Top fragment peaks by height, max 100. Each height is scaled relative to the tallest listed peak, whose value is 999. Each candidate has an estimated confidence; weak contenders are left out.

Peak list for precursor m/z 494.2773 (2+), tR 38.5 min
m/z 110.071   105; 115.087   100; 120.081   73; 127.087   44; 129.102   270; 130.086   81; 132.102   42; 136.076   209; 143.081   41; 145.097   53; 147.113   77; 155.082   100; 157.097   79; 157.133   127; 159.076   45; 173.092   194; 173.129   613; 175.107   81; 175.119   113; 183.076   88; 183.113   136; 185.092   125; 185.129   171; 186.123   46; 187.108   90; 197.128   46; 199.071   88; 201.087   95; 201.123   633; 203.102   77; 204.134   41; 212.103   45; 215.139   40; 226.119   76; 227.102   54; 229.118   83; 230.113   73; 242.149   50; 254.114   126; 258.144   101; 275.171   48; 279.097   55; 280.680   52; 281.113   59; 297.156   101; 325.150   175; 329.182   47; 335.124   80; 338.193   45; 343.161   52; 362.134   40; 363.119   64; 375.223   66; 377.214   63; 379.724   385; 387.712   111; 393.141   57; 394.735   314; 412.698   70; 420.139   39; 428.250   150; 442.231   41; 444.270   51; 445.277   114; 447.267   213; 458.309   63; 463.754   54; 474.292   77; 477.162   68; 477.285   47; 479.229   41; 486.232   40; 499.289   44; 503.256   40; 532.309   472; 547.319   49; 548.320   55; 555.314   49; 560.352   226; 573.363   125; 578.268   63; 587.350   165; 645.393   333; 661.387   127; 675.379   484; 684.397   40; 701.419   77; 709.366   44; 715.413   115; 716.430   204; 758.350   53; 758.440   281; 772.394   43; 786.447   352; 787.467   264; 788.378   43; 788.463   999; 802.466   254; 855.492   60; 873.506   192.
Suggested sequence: EAAAISGLQK
Estimated confidence: near certain, 99%
Competing matches: -
Mods: none
Theoretical neutral mass: 986.5397 Da
Matched intensity: 22%
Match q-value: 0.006
From protein: HEAT repeat-containing protein 5B (HEATR5B, Q9P2D3)
Protein's organism: Homo sapiens
Precursor neutral mass: 986.540 Da
Stretches of unproven order: E1-A2, G7-L8
Peak annotations: 532.309: y(5)+, 645.393: y(6)+, 129.102: y(1)-H2O+, 787.467: y(8)+, 716.430: y(7)+, 173.092: a(2)+, 325.150: b(4)-H2O+, 428.250: y(4)-NH3+, 254.114: b(3)-H2O+, 445.277: y(4)+, 258.144: y(2)-NH3+, 201.087: b(2)+, 183.076: b(2)-H2O+, 130.086: y(1)-NH3+, 147.113: y(1)+, 343.161: b(4)+, 275.171: y(2)+, 329.182: internal-AISG

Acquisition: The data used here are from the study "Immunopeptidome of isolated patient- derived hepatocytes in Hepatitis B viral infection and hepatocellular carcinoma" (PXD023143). The sample was taken from Homo sapiens. Sample details: extract: HLA-I bound peptides (immunoprecipitation). These peptides were analyzed without prior protease digestion. How were the spectra acquired? On Orbitrap Fusion Lumos, using HCD.